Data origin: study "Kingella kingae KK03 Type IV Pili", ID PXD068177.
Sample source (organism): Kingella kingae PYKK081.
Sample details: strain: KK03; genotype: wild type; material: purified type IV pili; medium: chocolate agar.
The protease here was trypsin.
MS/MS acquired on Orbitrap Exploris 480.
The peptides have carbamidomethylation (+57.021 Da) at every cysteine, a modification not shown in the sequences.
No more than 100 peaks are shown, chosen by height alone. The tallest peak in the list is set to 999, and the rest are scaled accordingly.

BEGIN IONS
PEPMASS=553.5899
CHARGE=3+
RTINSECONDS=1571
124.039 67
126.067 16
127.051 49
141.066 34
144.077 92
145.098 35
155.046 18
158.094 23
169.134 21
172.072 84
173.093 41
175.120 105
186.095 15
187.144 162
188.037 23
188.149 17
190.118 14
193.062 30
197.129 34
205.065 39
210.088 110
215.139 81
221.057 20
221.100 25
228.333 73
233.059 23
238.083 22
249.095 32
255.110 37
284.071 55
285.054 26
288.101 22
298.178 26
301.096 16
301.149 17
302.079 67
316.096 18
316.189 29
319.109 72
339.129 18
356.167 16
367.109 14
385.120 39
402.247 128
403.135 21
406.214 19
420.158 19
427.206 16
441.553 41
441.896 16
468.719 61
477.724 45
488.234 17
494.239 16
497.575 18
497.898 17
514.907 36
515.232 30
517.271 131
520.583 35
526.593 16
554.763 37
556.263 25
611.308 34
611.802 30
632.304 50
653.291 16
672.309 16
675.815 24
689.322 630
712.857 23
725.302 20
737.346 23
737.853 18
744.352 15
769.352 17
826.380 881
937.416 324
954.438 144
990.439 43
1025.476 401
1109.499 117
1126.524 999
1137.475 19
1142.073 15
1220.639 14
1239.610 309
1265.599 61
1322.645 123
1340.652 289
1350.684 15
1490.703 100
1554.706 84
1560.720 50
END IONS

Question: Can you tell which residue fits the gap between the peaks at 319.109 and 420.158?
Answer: Here the gap is 101.049, a match for threonine (T) with its residue mass of 101.048.

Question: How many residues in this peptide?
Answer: A total of 15 residues.

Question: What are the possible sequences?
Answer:
* NGM(ox)TITAQHGDDQVR [very strong, 99%]

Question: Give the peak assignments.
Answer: 144.077 a2, 145.098 internal-TA-CO, 155.046 b2-NH3, 158.094 y1-NH3, 172.072 b2, 173.093 internal-TA, 175.120 y1, 187.144 internal-TI-CO, 188.149 internal-TI-CO iso1, 197.129 internal-TI-H2O, 205.065 internal-GM(ox), 215.139 internal-TI, 255.110 b3-CH4SO, 298.178 internal-TIT-H2O, 301.096 b3-H2O, 301.149 internal-TAQ, 302.079 b3-NH3, 316.189 internal-TIT, 319.109 b3, 402.247 y3, 420.158 b4, 468.719 y8-H2O++, 477.724 y8++, 515.232 b5-H2O, 517.271 y4, 611.308 y11-H2O++, 611.802 y11-NH3++, 632.304 y5, 689.322 y6, 744.352 y13++, 826.380 y7, 937.416 y8-NH3, 954.438 y8, 1025.476 y9, 1109.499 y10-NH3, 1126.524 y10, 1239.610 y11, 1322.645 y12-H2O, 1340.652 y12

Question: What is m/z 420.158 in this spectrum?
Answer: The ion at m/z 420.158 is b4, corresponding to the first 4 residues (NGMT), charge 1+.

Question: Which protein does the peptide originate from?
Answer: Membrane-bound lysozyme-inhibitor of c-type lysozyme (NCTC10529_00457, A0AAX2J3X1), residues 59 to 73.

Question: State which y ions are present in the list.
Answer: y1, y3, y4, y5, y6, y7, y8, y9, y10, y11, y12 and y13.

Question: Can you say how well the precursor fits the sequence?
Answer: The computed m/z is 553.5899; the error is therefore 0.0 ppm.